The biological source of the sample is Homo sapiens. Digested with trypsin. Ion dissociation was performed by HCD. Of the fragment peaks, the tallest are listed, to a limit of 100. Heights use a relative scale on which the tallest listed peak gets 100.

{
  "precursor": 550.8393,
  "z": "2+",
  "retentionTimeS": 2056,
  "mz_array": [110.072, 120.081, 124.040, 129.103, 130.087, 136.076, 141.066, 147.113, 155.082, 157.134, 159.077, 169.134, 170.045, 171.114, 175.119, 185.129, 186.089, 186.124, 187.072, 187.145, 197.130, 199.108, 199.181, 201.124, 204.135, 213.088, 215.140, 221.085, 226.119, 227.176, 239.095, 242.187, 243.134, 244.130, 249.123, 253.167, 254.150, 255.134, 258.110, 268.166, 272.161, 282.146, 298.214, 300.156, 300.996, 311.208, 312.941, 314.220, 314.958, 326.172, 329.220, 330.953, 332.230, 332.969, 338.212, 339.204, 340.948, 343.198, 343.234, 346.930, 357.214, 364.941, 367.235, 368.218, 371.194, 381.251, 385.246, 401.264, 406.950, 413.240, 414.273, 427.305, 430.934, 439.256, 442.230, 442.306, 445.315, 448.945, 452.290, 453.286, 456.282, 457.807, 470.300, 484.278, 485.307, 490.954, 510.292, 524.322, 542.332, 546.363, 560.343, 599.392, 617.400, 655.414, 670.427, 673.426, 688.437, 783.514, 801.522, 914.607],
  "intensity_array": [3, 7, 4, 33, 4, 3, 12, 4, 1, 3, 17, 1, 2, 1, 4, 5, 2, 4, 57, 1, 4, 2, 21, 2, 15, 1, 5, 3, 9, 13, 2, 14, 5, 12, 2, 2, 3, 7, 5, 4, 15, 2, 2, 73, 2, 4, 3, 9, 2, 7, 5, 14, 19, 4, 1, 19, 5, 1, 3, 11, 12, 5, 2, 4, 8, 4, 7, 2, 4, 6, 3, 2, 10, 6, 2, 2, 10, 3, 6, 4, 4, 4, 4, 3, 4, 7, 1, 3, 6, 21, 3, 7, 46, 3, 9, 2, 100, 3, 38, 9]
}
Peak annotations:
  129.103 y1-H2O+
  130.087 y1-NH3+
  147.113 y1+
  157.134 internal-LA-CO
  159.077 a2+
  185.129 internal-LA
  186.124 y2-H2O+
  187.072 b2+
  187.145 internal-TL-CO
  197.130 internal-TL-H2O
  199.181 internal-LL-CO
  204.135 y2+
  215.140 internal-TL
  226.119 internal-AAT-H2O
  227.176 internal-LL
  242.187 internal-LK
  243.134 internal-EL
  244.130 internal-AAT
  272.161 a3+
  282.146 b3-H2O+
  298.214 internal-LLA
  300.156 b3+
  314.220 y3-H2O+
  332.230 y3+
  343.234 internal-TLK
  357.214 internal-LAAT
  385.246 a4+
  401.264 y8++
  413.240 b4+
  414.273 internal-ATLK
  427.305 y4-H2O+
  445.315 y4+
  456.282 a5+
  457.807 y9++
  484.278 b5+
  546.363 y5+
  599.392 y6-H2O+
  617.400 y6+
  670.427 y7-H2O+
  688.437 y7+
  783.514 y8-H2O+
  801.522 y8+
  914.607 y9+
Best match: GELLAATLKGK
How sure: 0.99
Not ruled out: -
Elemental formula: C49H89N13O15
Monoisotopic mass: 1099.6601 Da
From protein: KICSTOR complex protein kaptin (KPTN, Q9Y664)
Residues: 39-49
Protein's organism: Homo sapiens
Order taken from the database: G1-E2